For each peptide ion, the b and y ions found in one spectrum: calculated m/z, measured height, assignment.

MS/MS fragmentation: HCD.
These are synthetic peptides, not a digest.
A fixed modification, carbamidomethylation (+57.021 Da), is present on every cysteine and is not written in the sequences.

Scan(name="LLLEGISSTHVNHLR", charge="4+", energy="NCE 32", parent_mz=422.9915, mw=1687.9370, m_z=np.array([175.119, 227.175, 288.203, 319.690, 340.259, 350.853, 388.220, 425.262, 438.744, 482.260, 525.776, 539.305, 582.318, 610.828, 638.373, 675.350, 731.892, 775.432, 876.480, 963.512, 1050.544, 1220.649]), intensity=np.array([313, 489, 124, 23, 40, 22, 576, 190, 239, 292, 999, 587, 72, 382, 619, 183, 25, 319, 166, 117, 217, 22]), assignment=["y1", "b2", "y2", "y5 2+", "b3", "y9 3+", "y6 2+", "y3", "y7 2+", "y8 2+", "y9 2+", "y4", "y10 2+", "y11 2+", "y5", "y12 2+", "y13 2+", "y6", "y7", "y8", "y9", "y11"])

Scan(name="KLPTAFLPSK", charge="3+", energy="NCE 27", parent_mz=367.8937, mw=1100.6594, m_z=np.array([147.113, 166.102, 222.644, 234.145, 242.186, 296.179, 329.700, 331.198, 339.239, 440.287, 444.282, 511.324, 591.350, 658.392, 662.387, 771.476]), intensity=np.array([138, 92, 21, 255, 36, 13, 3, 999, 8, 58, 203, 204, 103, 218, 30, 9]), assignment=["y1", "y3 2+", "y4 2+", "y2", "b2", "y5 2+", "b6 2+", "y3", "b3", "b4", "y4", "b5", "y5", "b6", "y6", "b7"])

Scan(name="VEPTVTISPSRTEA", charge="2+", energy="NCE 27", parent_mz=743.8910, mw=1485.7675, m_z=np.array([229.118, 320.145, 326.171, 427.219, 526.287, 530.785, 627.335, 629.836, 660.331, 694.357, 699.367, 740.419, 747.363, 827.451, 860.447, 961.495, 1060.563, 1161.611, 1258.664]), intensity=np.array([122, 7, 9, 27, 50, 11, 31, 999, 211, 18, 13, 31, 445, 11, 159, 384, 118, 42, 141]), assignment=["b2", "y3", "b3", "b4", "b5", "y10 2+", "b6", "y12 2+", "y6", "y13 2+", "b13 2+", "b7", "y7", "b8", "y8", "y9", "y10", "y11", "y12"])

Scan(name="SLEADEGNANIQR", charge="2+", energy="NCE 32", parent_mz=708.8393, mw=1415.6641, m_z=np.array([175.119, 201.123, 303.178, 330.166, 401.203, 416.262, 451.228, 516.230, 530.305, 544.260, 601.342, 645.273, 715.385, 772.406, 887.374, 901.449, 1016.476, 1087.513, 1216.555]), intensity=np.array([187, 815, 258, 328, 70, 149, 12, 47, 260, 9, 298, 13, 188, 999, 15, 609, 899, 869, 528]), assignment=["y1", "b2", "y2", "b3", "b4", "y3", "y8 2+", "b5", "y4", "y10 2+", "y5", "b6", "y6", "y7", "b9", "y8", "y9", "y10", "y11"])

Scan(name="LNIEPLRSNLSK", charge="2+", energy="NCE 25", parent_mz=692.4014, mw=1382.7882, m_z=np.array([147.113, 228.134, 234.145, 341.218, 347.229, 457.775, 461.272, 470.261, 519.291, 522.296, 548.304, 567.314, 575.833, 578.838, 619.349, 635.859, 680.398, 704.405, 817.489, 836.499, 914.542, 923.531, 1037.574, 1043.584, 1150.658, 1156.668, 1237.690, 1270.711]), intensity=np.array([187, 825, 307, 292, 55, 157, 22, 253, 61, 143, 51, 19, 71, 524, 51, 392, 13, 66, 24, 51, 999, 33, 85, 383, 307, 203, 194, 17]), assignment=["y1", "b2", "y2", "b3", "y3", "y8 2+", "y4", "b4", "b9 2+", "y9 2+", "y5", "b5", "b10 2+", "y10 2+", "b11 2+", "y11 2+", "b6", "y6", "y7", "b7", "y8", "b8", "b9", "y9", "b10", "y10", "b11", "y11"])

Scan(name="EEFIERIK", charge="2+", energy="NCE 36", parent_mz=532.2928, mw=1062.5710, m_z=np.array([147.113, 259.092, 260.197, 329.716, 403.250, 406.161, 416.298, 467.771, 545.341, 658.425, 804.389, 805.493, 917.473, 934.536]), intensity=np.array([104, 402, 38, 99, 220, 76, 280, 36, 999, 806, 63, 879, 36, 74]), assignment=["y1", "b2", "y2", "y5 2+", "y6 2+", "b3", "y3", "y7 2+", "y4", "y5", "b6", "y6", "b7", "y7"])

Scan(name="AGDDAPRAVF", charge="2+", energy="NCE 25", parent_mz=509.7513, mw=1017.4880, m_z=np.array([129.066, 166.086, 244.093, 265.155, 295.176, 330.695, 336.192, 342.159, 359.120, 377.678, 388.208, 427.212, 430.157, 445.722, 474.233, 492.293, 527.210, 589.346, 660.383, 683.311, 754.348, 775.410, 853.416, 890.437, 947.458]), intensity=np.array([210, 609, 293, 58, 13, 16, 5, 19, 302, 267, 7, 188, 271, 30, 26, 38, 6, 999, 250, 29, 138, 195, 278, 141, 104]), assignment=["b2", "y1", "b3", "y2", "y5 2+", "y6 2+", "y3", "b7 2+", "b4", "b8 2+", "y7 2+", "b9 2+", "b5", "y8 2+", "y9 2+", "y4", "b6", "y5", "y6", "b7", "b8", "y7", "b9", "y8", "y9"])

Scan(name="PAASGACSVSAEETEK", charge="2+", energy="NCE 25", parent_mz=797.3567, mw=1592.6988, m_z=np.array([147.113, 169.097, 240.134, 276.155, 327.166, 377.203, 384.188, 455.225, 506.246, 615.255, 635.288, 677.793, 702.288, 706.325, 713.312, 748.830, 793.357, 801.356, 888.388, 892.426, 959.425, 979.458, 1088.468, 1139.489, 1210.526, 1217.510, 1267.547, 1318.558, 1354.579, 1425.616, 1447.601, 1496.653]), intensity=np.array([155, 451, 833, 92, 454, 268, 159, 580, 257, 315, 221, 106, 192, 227, 453, 255, 999, 316, 161, 323, 50, 579, 138, 852, 350, 135, 588, 38, 729, 331, 110, 39]), assignment=["y1", "b2", "b3", "y2", "b4", "y3", "b5", "b6", "y4", "b7", "y5", "y13 2+", "b8", "y6", "y14 2+", "y15 2+", "y7", "b9", "b10", "y8", "b11", "y9", "b12", "y10", "y11", "b13", "y12", "b14", "y13", "y14", "b15", "y15"])

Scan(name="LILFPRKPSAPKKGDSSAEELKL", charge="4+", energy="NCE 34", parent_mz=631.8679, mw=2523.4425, m_z=np.array([132.102, 227.175, 260.197, 340.259, 373.281, 502.324, 562.353, 588.809, 631.366, 675.049, 680.048, 701.383, 718.064, 729.071, 736.901, 766.765, 804.460, 876.467, 1012.070, 1048.516, 1076.592, 1123.699, 1176.611]), intensity=np.array([110, 999, 707, 172, 187, 58, 78, 69, 54, 53, 178, 108, 50, 266, 33, 733, 132, 108, 121, 118, 157, 65, 86]), assignment=["y1", "b2", "y2", "b3", "y3", "y4", "b10 2+", "y11 2+", "y5", "b19 3+", "y19 3+", "y13 2+", "b20 3+", "y20 3+", "y14 2+", "y21 3+", "y22 3+", "y8", "b19 2+", "y10", "b20 2+", "b10", "y11"])

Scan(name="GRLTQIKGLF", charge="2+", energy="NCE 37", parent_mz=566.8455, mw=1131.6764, m_z=np.array([166.086, 214.130, 278.664, 279.170, 335.206, 399.253, 427.764, 428.262, 464.287, 484.306, 556.320, 669.404, 797.499, 854.521]), intensity=np.array([539, 46, 50, 139, 14, 25, 999, 417, 196, 199, 956, 855, 530, 235]), assignment=["y1", "b2", "b5 2+", "y2", "b6 2+", "b7 2+", "b8 2+", "b4", "y4", "b9 2+", "b5", "b6", "b7", "b8"])

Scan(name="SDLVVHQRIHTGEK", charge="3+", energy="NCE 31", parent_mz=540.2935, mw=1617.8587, m_z=np.array([147.113, 203.066, 276.155, 286.145, 316.150, 333.177, 415.219, 420.738, 434.225, 468.257, 484.767, 553.297, 571.283, 593.328, 602.831, 643.852, 651.346, 652.365, 684.367, 708.907, 736.884, 766.421, 840.469, 968.527, 1105.586]), intensity=np.array([95, 218, 10, 7, 332, 68, 89, 10, 103, 9, 98, 529, 47, 23, 999, 94, 10, 716, 22, 553, 71, 170, 34, 59, 14]), assignment=["y1", "b2", "y2", "y5 2+", "b3", "y3", "b4", "y7 2+", "y4", "b8 2+", "y8 2+", "y9 2+", "y5", "b10 2+", "y10 2+", "b11 2+", "b6", "y11 2+", "y6", "y12 2+", "b13 2+", "y13 2+", "y7", "y8", "y9"])

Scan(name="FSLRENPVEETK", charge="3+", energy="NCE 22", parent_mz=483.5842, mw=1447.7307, m_z=np.array([147.113, 189.105, 235.108, 248.160, 252.650, 317.171, 351.687, 374.193, 377.203, 422.719, 472.253, 504.293, 506.246, 536.775, 551.280, 601.296, 605.314, 607.822, 633.336, 651.338, 702.367, 747.378, 816.410, 943.500, 945.452, 1072.542]), intensity=np.array([21, 6, 158, 143, 20, 10, 413, 154, 38, 203, 97, 7, 508, 35, 94, 39, 101, 798, 33, 999, 216, 327, 6, 11, 8, 7]), assignment=["y1", "y3 2+", "b2", "y2", "b4 2+", "b5 2+", "y6 2+", "b6 2+", "y3", "b7 2+", "b8 2+", "b4", "y4", "b9 2+", "y9 2+", "b10 2+", "y5", "y10 2+", "b5", "y11 2+", "y6", "b6", "y7", "b8", "y8", "b9"])